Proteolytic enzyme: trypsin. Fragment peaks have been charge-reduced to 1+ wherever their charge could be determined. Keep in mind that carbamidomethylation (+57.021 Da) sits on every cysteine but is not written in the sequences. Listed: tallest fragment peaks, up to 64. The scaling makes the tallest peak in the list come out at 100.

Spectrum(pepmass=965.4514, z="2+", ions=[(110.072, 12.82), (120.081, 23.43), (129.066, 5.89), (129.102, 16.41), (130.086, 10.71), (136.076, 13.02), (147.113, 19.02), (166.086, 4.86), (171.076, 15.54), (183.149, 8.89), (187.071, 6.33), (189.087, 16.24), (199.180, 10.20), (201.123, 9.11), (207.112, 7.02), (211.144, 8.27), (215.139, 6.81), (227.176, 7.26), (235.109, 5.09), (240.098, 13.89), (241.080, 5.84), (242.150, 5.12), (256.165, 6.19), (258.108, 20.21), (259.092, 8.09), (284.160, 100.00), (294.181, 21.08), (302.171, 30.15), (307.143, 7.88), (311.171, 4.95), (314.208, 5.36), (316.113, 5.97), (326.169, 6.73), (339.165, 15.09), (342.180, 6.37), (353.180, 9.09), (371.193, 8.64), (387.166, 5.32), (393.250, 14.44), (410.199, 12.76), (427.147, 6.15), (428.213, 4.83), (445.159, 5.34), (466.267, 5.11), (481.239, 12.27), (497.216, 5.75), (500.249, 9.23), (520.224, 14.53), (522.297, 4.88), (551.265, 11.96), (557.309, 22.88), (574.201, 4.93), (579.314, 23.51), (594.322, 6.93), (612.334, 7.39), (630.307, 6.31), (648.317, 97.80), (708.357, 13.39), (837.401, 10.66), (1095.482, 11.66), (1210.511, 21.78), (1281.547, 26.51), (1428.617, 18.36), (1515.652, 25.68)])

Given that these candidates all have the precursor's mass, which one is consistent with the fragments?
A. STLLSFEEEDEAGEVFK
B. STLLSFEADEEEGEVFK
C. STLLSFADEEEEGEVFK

Choice C (STLLSFADEEEEGEVFK). Matched b and y ion counts: 10 for A, 12 for B and 14 for C.

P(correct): 99%
Ions assigned:
  147.113 y1 +K
  294.181 y2 +F
  393.250 y3 +V
  522.297 y4 +E
  579.314 y5 +G
  708.357 y6 +E
  837.401 y7 +E
  1095.482 y9 +EE
  1210.511 y10 +D
  1281.547 y11 +A
  1428.617 y12 +F
  1515.652 y13 +S
  189.087 b2 +ST
  302.171 b3 +L
  129.102 y1-H2O
  130.086 y1-NH3
  171.076 b2-H2O
  284.160 b3-H2O
  187.071 int. AD
  199.180 int. LL-CO
  201.123 int. LS
  207.112 int. SF-CO
  215.139 int. TL
  227.176 int. LL
  235.109 int. SF
  241.080 int. EE-H2O
  259.092 int. EE
  314.208 int. LLS
  316.113 int. ADE
  445.159 int. ADEE
  120.081 immonium F